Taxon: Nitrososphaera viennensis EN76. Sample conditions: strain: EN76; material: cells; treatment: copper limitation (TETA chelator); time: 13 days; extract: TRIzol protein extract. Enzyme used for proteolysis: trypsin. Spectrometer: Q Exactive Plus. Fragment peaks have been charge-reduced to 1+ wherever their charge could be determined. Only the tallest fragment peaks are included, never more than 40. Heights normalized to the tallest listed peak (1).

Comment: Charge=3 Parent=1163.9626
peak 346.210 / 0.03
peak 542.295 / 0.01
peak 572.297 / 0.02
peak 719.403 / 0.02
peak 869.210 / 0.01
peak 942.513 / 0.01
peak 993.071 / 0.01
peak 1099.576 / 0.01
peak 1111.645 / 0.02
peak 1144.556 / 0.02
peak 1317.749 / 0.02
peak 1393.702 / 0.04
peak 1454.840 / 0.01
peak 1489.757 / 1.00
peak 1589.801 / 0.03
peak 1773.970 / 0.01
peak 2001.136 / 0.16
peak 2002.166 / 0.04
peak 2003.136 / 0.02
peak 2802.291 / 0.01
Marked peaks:
346.210  y4
1489.757  y15
572.297  b5
1111.645  b10
1773.970  b16
2001.136  b18
719.403  b13-NH3++
Interpretation: VITEELAKQVLTEYGVKVPPYALVTSEADAAGK
How sure: 0.60
Observed mass: 3488.866 Da